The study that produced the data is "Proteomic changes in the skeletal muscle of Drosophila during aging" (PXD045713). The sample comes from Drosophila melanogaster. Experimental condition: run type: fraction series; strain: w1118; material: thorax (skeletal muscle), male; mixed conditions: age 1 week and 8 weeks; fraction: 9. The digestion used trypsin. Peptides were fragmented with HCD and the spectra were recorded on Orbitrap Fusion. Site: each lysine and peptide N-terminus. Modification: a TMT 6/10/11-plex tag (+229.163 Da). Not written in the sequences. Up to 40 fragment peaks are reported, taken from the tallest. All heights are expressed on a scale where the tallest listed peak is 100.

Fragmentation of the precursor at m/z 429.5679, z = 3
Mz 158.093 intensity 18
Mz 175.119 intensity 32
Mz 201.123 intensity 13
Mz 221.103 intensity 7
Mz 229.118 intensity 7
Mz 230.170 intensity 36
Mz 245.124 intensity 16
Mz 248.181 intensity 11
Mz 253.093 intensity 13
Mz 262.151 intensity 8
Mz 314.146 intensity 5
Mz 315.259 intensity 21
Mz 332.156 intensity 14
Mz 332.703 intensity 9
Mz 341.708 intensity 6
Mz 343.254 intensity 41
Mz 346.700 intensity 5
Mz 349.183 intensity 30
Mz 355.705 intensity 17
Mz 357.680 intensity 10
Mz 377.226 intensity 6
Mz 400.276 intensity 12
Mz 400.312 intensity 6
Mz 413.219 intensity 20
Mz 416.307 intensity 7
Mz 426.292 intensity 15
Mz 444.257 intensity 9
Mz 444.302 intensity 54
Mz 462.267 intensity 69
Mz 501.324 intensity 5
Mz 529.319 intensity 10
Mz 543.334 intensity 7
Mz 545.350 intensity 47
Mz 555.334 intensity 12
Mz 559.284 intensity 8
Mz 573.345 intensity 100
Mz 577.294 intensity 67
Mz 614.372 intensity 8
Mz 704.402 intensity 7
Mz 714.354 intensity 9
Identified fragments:
- 175.119: y(1) +R
- 262.151: y(2) +S
- 349.183: y(3) +S
- 462.267: y(4) +L
- 577.294: y(5) +D
- 714.354: y(6) +H
- 357.680: y(6) 2+
- 343.254: b(1) +I
- 444.302: b(2) +T
- 573.345: b(3) +E
- 355.705: b(4) 2+ +H
- 413.219: b(5) 2+ +D
- 158.093: y(1)-NH3
- 245.124: y(2)-NH3
- 332.156: y(3)-NH3
- 444.257: y(4)-H2O
- 559.284: y(5)-H2O
- 426.292: b(2)-H2O
- 555.334: b(3)-H2O
- 346.700: b(4)-H2O 2+
- 315.259: a(1)
- 416.307: a(2)
- 545.350: a(3)
- 201.123: int(LS)
- 229.118: int(DL)
- 253.093: int(HD)
- 230.170: whole tag
Plausible peptides:
- ITEHDLSSR: 0.99
Modifications: only the fixed ones; Monoisotopic mass: 1285.6829 Da; Mass error: -0.8 ppm; Intensity explained: 87%; Cleavages seen: 8 of 8; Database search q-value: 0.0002; Observed mass: 1285.682 Da